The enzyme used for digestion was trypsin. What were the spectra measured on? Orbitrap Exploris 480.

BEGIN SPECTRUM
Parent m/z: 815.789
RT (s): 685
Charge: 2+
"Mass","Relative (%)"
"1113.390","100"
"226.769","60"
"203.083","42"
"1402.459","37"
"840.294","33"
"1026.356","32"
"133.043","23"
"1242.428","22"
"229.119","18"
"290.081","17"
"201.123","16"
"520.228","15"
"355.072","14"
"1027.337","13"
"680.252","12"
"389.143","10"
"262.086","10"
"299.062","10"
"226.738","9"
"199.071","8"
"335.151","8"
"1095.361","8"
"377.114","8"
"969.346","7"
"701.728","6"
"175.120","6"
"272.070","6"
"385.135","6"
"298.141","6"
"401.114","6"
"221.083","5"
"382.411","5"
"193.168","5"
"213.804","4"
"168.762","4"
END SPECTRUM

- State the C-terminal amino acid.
  Arginine, R.

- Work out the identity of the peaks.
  [(133.043, "imm(C(cam))"), (175.120, "y1"), (201.123, "a2"), (229.119, "b2"), (262.086, "internal-EC[Carbamidomethyl]-CO"), (272.070, "internal-EC[Carbamidomethyl]-H2O"), (290.081, "internal-EC[Carbamidomethyl]"), (335.151, "y2"), (377.114, "internal-C[Carbamidomethyl]ES"), (389.143, "b3"), (520.228, "y4"), (680.252, "y5"), (701.728, "y11 2+"), (840.294, "y6"), (969.346, "y7"), (1026.356, "y8"), (1095.361, "y9-H2O"), (1113.390, "y9"), (1242.428, "y10"), (1402.459, "y11")]

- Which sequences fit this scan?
  VEC[Carbamidomethyl]ESGEC[Carbamidomethyl]C[Carbamidomethyl]GQC[Carbamidomethyl]R, 0.99

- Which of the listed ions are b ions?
  b2 and b3.

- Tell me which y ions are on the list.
  y1, y2, y4, y5, y6, y7, y8, y9, y10 and y11.

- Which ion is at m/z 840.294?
  The signal at m/z 840.294 is annotated y6: the last 6 residues (CCGQCR), charge 1+.

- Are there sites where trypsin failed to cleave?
  The peptide contains none.